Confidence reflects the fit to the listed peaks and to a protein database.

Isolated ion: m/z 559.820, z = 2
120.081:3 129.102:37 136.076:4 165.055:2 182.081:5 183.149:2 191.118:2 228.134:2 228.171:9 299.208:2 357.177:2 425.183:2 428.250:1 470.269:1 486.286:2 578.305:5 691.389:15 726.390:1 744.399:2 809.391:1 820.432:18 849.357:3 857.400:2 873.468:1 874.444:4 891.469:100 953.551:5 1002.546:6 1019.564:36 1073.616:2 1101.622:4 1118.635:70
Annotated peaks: 891.469 (y7+); 1118.635 (parent+); 1019.564 (y8+); 820.432 (y6+); 691.389 (y5+); 228.171 (b2+); 1002.546 (y8-NH3+); 953.551 (b8+); 578.305 (y4+); 874.444 (y7-NH3+); 120.081 (F immonium); 299.208 (b3+); 470.269 (int. AEIR); 428.250 (b4+)
Proposed peptides:
  VKAEIRQQF	confident
Modifications: none
Elemental formula: C50H83N15O14
Cleavages seen: 6 of 8
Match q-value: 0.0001
Protein match: Serine/threonine-protein phosphatase 2A 65 kDa regulatory subunit A beta isoform (PPP2R1B, P30154)
Location: 174-182
Observed mass: 1117.625 Da
Residues the ladder does not order: R6-Q8

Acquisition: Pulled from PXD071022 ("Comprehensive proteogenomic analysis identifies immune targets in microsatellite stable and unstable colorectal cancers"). Material from Homo sapiens was analysed. Digestion enzyme: none used. The instrument used was Orbitrap Ascend.